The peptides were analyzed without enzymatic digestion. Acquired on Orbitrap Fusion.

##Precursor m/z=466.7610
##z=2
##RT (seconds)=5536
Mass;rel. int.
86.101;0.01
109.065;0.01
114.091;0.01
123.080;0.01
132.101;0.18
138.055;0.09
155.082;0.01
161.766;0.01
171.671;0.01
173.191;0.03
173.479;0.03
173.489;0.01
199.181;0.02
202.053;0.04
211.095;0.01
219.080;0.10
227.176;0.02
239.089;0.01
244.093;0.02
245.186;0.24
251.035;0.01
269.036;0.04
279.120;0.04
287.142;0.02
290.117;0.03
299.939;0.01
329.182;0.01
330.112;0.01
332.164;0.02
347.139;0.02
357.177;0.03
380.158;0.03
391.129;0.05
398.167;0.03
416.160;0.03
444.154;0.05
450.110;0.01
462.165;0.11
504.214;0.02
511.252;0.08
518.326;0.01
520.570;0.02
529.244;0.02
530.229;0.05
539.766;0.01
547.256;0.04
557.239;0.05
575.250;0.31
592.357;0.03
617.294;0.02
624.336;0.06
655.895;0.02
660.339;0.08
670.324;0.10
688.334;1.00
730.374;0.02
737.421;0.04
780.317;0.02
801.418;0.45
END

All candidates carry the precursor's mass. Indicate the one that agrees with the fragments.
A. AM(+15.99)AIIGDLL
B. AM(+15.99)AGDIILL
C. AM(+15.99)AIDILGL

Answer: B

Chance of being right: 99%
Fragment ions: 114.091 y1-H2O, 132.101 y1, 155.082 b2-CH4SO, 219.080 b2, 227.176 y2-H2O, 244.093 internal AGD, 245.186 y2, 290.117 b3, 347.139 b4, 357.177 internal AGDI, 391.129 internal M(+15.99)AGD, 398.167 b5-CH4SO, 444.154 b5-H2O, 462.165 b5, 511.252 b6-CH4SO, 547.256 a6, 557.239 b6-H2O, 575.250 b6, 624.336 b7-CH4SO, 660.339 a7, 670.324 b7-H2O, 688.334 b7, 737.421 b8-CH4SO, 801.418 b8